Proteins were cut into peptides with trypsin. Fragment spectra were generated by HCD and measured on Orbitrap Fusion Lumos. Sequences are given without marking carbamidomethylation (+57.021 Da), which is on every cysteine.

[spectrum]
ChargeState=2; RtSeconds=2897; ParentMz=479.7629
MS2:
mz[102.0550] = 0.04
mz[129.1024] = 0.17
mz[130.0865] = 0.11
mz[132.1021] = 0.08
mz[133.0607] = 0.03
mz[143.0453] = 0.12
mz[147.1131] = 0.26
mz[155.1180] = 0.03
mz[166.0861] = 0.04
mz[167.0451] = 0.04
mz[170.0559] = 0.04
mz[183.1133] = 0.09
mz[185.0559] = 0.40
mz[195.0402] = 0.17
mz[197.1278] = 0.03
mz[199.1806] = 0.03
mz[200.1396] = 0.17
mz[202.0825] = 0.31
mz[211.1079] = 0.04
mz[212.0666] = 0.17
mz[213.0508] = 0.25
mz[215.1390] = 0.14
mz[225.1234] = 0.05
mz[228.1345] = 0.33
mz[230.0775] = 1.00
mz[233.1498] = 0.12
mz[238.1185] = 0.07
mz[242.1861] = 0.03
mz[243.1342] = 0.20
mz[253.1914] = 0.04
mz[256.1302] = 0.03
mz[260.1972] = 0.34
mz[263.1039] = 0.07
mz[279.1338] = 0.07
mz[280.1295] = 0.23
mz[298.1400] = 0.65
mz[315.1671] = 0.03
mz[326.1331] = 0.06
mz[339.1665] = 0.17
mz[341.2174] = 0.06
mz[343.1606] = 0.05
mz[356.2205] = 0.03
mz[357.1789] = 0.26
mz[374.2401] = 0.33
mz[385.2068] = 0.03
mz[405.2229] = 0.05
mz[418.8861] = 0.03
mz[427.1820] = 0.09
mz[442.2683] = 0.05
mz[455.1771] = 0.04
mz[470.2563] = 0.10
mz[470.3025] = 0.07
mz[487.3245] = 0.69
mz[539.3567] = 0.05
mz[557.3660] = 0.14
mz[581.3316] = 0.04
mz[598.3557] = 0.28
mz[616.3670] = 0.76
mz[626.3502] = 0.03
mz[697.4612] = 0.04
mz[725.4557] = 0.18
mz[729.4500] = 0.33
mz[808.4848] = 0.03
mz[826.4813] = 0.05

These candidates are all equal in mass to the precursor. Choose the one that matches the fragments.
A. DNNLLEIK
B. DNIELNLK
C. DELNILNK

DNIELNLK, choice B. Matched ions (b and y): 4 for A, 8 for B and 3 for C.

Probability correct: 99%
Fragment matches:
102.0550 → immonium E
129.1024 → y1-H2O
130.0865 → y1-NH3
147.1131 → y1
200.1396 → internal-NI-CO
202.0825 → a2
212.0666 → b2-H2O
213.0508 → b2-NH3
215.1390 → internal-IE-CO
225.1234 → internal-IE-H2O
228.1345 → internal-NI
230.0775 → b2
242.1861 → y2-H2O
243.1342 → internal-IE
260.1972 → y2
315.1671 → a3
326.1331 → b3-NH3
339.1665 → internal-NIE-H2O
341.2174 → internal-LNL
343.1606 → b3
356.2205 → y6-H2O^2
357.1789 → internal-NIE
374.2401 → y3
455.1771 → b4-NH3
470.3025 → y4-NH3
487.3245 → y4
598.3557 → y5-H2O
616.3670 → y5
729.4500 → y6